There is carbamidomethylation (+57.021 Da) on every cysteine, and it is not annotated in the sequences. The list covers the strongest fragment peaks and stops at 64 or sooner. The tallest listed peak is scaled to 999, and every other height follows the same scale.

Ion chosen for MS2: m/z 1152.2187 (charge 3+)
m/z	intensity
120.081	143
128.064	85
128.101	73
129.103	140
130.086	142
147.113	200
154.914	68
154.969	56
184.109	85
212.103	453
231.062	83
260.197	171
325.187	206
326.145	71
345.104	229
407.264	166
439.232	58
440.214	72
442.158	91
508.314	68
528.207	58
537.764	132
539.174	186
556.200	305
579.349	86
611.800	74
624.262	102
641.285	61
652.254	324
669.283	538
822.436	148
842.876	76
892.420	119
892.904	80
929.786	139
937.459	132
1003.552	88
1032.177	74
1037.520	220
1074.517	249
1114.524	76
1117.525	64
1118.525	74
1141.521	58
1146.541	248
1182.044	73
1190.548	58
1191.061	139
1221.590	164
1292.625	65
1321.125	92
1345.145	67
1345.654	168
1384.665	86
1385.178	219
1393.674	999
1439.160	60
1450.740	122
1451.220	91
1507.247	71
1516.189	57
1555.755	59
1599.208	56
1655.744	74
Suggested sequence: DDNPNLPPLVRPEVDVMCTAFHDNEATFLK (very high)
Modifications: only the fixed ones
Elemental formula: C151H232N40O49S2
Theoretical neutral mass: 3453.6333 Da
Precursor error: +0.3 ppm
Explained intensity: 82%
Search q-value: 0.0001
Order not shown by the fragments: P8-V10, R11-D15, M17-C18, N24-E25
Peak annotations:
120.081 immonium F
129.103 y(1)-H2O
130.086 y(1)-NH3
147.113 y(1)
184.109 internal NP-CO
212.103 internal NP
231.062 b(2)
260.197 y(2)
325.187 internal PNL
326.145 internal NPN
345.104 b(3)
407.264 y(3)
439.232 internal NPNL
442.158 b(4)
508.314 y(4)
528.207 a(5)
537.764 y(9)(2+)
539.174 b(5)-NH3
556.200 b(5)
579.349 y(5)
641.285 a(6)
652.254 b(6)-NH3
669.283 b(6)
822.436 y(7)
842.876 y(14)(2+)
892.420 y(15)(2+)
937.459 y(8)
1037.520 y(27)(3+)
1074.517 y(9)
1117.525 b(20)(2+)
1146.541 p-NH3(3+)
1182.044 b(21)-H2O(2+)
1190.548 y(20)(2+)
1191.061 b(21)(2+)
1221.590 y(10)
1292.625 y(11)
1345.145 y(23)(2+)
1345.654 y(23)(2+) iso1
1384.665 y(24)-H2O(2+)
1385.178 y(24)-NH3(2+)
1393.674 y(12)
1507.247 y(26)(2+)
1516.189 b(27)-NH3(2+)
1555.755 y(27)(2+)

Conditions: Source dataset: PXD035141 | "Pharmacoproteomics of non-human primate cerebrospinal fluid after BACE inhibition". The sample was taken from Macaca mulatta. CSF (50 µL) digested with LysC and trypsin by FASP, desalted on C18 STAGE tips. 1 µg peptides on EASY-nLC 1000, 50 cm C18 column, 270 min gradient, Q Exactive, top 10 fragmentation, label-free quantification. Sample details: material: cerebrospinal fluid. Digest: trypsin. Instrument: Q Exactive (fragmentation by HCD).